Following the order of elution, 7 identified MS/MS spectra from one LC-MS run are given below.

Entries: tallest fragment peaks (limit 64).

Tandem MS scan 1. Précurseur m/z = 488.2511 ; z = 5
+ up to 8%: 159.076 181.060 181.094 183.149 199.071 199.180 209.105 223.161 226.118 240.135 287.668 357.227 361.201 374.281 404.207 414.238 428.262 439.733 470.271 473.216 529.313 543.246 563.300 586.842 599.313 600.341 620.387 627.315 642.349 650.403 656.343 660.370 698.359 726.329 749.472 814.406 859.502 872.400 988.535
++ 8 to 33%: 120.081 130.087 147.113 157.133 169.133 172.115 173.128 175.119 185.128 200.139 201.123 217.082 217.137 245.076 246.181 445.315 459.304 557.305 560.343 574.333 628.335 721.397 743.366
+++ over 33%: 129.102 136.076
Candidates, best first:
* LASLRAEADEANAHADELDAKVK - 90%
Cleavages seen: 8 of 22
Assigned peaks: 129.102 [y1-H2O]; 130.087 [y1-NH3]; 147.113 [y1]; 157.133 [a2]; 185.128 [b2]; 223.161 [y4++]; 246.181 [y2]; 374.281 [y3]; 445.315 [y4]; 560.343 [y5]; 563.300 [y10++]; 988.535 [y9]

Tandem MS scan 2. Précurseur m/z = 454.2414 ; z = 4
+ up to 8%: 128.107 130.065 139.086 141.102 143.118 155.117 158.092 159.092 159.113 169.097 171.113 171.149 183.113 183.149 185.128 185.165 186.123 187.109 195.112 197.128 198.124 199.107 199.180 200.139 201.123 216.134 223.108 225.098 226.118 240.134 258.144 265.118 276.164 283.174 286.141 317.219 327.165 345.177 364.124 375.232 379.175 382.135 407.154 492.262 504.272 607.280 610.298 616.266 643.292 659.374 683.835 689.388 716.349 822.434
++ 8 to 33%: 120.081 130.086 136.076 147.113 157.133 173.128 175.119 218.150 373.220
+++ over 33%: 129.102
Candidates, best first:
* ISKEYGWKYQDVVAK - 90%
Cleavages seen: 6 of 14
Assigned peaks: 129.102 [y1-H2O]; 130.086 [y1-NH3]; 136.076 [imm. Y]; 147.113 [y1]; 159.092 [imm. W]; 159.113 [y3++]; 173.128 [a2]; 183.113 [b2-H2O]; 200.139 [y2-H2O]; 201.123 [b2]; 218.150 [y2]; 317.219 [y3]; 327.165 [int. SKE-H2O]; 345.177 [int. SKE]; 407.154 [int. YQD]; 659.374 [y6]; 822.434 [y7]

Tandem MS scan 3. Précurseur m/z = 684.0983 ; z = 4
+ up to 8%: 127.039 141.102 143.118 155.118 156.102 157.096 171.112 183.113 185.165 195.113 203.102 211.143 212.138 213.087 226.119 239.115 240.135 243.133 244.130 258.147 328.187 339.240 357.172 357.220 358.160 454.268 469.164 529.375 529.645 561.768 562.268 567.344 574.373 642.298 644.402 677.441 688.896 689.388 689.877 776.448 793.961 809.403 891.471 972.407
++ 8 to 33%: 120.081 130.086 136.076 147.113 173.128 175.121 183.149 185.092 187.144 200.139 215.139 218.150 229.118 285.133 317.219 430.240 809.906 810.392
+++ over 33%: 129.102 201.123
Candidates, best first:
* DIQFHTDDSSPLKDIM(+15.99)TKDLVVAK selected as M+1 - 90%
Cleavages seen: 10 of 23
Assigned peaks: 120.081 [imm. F]; 129.102 [y1-H2O]; 130.086 [y1-NH3]; 147.113 [y1]; 200.139 [y2-H2O]; 201.123 [a2]; 218.150 [y2]; 229.118 [b2]; 317.219 [y3]; 328.187 [int. DLV]; 339.240 [int. PLK]; 357.172 [b3]; 454.268 [int. PLKD]; 529.375 [y5]; 529.645 [y14+++]; 644.402 [y6]; 688.896 [y12++]; 793.961 [y14++]; 972.407 [b8]

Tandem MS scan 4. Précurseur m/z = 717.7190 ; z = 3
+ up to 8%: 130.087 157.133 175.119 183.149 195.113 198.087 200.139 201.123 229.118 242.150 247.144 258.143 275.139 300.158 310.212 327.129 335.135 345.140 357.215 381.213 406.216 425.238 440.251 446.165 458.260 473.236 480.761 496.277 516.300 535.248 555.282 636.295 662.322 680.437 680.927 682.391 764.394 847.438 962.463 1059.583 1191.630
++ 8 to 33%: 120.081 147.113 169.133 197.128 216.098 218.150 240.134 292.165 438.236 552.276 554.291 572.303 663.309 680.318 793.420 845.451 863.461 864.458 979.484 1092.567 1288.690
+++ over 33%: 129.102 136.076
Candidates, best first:
* YKNTEKVPVIDALQNGYAK - 99%
Cleavages seen: 14 of 18
Assigned peaks: 129.102 [y1-H2O]; 130.087 [y1-NH3]; 136.076 [imm. Y]; 147.113 [y1]; 169.133 [int. VP-CO]; 197.128 [int. VP]; 198.087 [int. NT-H2O]; 200.139 [y2-H2O]; 201.123 [y2-NH3]; 216.098 [int. NT]; 218.150 [y2]; 229.118 [int. ID]; 240.134 [int. EK-H2O]; 242.150 [int. LQ]; 258.143 [int. EK]; 275.139 [b2-NH3]; 292.165 [b2]; 310.212 [int. PVI]; 327.129 [int. NTE-H2O]; 335.135 [int. NGY]; 345.140 [int. NTE]; 357.215 [int. EKV]; 381.213 [y3]; 425.238 [int. PVID]; 438.236 [y4]; 458.260 [int. TEKV]; 473.236 [int. KNTE]; 480.761 [b8++]; 496.277 [int. PVIDA]; 535.248 [y5-NH3]; 552.276 [y5]; 636.295 [b5]; 663.309 [y6-NH3]; 764.394 [b6]; 793.420 [y7]; 845.451 [b7-H2O]; 847.438 [y8-NH3]; 863.461 [b7]; 864.458 [y8]; 962.463 [y9-NH3]; 979.484 [y9]; 1059.583 [b9]; 1092.567 [y10]; 1191.630 [y11]; 1288.690 [y12]

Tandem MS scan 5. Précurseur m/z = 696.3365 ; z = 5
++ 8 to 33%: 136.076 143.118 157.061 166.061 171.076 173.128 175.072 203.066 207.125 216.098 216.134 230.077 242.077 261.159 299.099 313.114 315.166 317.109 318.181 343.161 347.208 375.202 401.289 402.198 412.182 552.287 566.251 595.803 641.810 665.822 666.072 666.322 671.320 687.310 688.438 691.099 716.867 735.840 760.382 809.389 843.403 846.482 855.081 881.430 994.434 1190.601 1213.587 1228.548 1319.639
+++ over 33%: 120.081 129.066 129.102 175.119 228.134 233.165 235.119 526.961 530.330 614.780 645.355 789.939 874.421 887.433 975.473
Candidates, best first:
* GASDGGIFIPHSGNRFPGYDIESKTNDDELLR - 99%
Cleavages seen: 17 of 31
Assigned peaks: 120.081 [imm. F]; 129.066 [b2]; 136.076 [imm. Y]; 175.119 [y1]; 216.098 [b3]; 228.134 [int. GGI]; 230.077 [int. DGG]; 313.114 [b4-H2O]; 317.109 [int. SDGG]; 318.181 [int. GIF]; 343.161 [int. DGGI]; 375.202 [int. GGIF]; 401.289 [y3]; 530.330 [y4]; 552.287 [y9++]; 595.803 [y10++]; 645.355 [y5]; 671.320 [y17+++]; 687.310 [b8-H2O]; 716.867 [y12++]; 760.382 [y6]; 809.389 [y21+++]; 855.081 [y22+++]; 874.421 [y7]; 887.433 [y23+++]; 975.473 [y8]; 1190.601 [y10]; 1213.587 [y21++]; 1319.639 [y11]

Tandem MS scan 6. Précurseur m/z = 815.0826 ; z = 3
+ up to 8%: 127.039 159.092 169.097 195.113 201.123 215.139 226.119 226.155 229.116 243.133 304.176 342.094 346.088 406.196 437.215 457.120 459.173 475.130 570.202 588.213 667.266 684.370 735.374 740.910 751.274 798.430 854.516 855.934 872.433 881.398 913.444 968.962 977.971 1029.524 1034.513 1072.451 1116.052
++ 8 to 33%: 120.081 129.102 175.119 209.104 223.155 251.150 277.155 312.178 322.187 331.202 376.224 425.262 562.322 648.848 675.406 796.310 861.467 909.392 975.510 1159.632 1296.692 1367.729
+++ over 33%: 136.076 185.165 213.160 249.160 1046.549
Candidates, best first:
* VLYLEDDDIAHIANGELHIHR - 99%
Cleavages seen: 18 of 20
Assigned peaks: 136.076 [imm. Y]; 175.119 [y1]; 185.165 [a2]; 201.123 [int. DI-CO]; 209.104 [int. AH]; 213.160 [b2]; 215.139 [int. LE-CO]; 223.155 [int. HI-CO]; 229.116 [int. DI]; 243.133 [int. LE]; 249.160 [int. LY-CO]; 251.150 [int. HI]; 277.155 [int. LY]; 312.178 [y2]; 322.187 [int. IAH]; 346.088 [int. DDD]; 376.224 [b3]; 406.196 [int. YLE]; 425.262 [y3]; 437.215 [int. DIAH]; 459.173 [int. DDDI]; 475.130 [int. EDDD]; 562.322 [y4]; 648.848 [y11++]; 675.406 [y5]; 684.370 [y12++]; 740.910 [y13++]; 798.430 [y14++]; 855.934 [y15++]; 861.467 [y7]; 913.444 [y16++]; 968.962 [y17-H2O++]; 975.510 [y8]; 977.971 [y17++]; 1029.524 [y9-NH3]; 1034.513 [y18++]; 1046.549 [y9]; 1116.052 [y19++]; 1159.632 [y10]; 1296.692 [y11]; 1367.729 [y12]

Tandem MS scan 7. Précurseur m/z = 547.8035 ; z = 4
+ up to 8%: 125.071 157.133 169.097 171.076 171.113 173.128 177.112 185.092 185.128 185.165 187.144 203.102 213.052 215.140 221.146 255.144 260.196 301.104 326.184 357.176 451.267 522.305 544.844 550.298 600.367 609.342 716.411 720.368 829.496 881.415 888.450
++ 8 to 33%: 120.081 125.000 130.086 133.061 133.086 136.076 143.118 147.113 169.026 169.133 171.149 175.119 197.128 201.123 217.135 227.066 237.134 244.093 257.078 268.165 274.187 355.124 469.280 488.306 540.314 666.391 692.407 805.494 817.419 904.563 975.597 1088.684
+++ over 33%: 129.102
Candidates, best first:
* GSKPVASTEDQLAVIREFIK - 99%
Cleavages seen: 10 of 19
Assigned peaks: 120.081 [imm. F]; 129.102 [y1-H2O]; 130.086 [y1-NH3]; 147.113 [y1]; 255.144 [b3-H2O]; 260.196 [y2]; 268.165 [int. PVA]; 357.176 [int. DQL]; 451.267 [b5-H2O]; 469.280 [b5]; 488.306 [y8++]; 522.305 [b6-H2O]; 540.314 [b6]; 544.844 [y9++]; 550.298 [y14+++]; 600.367 [y10-NH3++]; 609.342 [b7-H2O]; 666.391 [y11++]; 692.407 [y5]; 805.494 [y6]; 904.563 [y7]; 975.597 [y8]; 1088.684 [y9]

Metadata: Cleaved with trypsin. Fragment spectra were generated by HCD and measured on Q Exactive.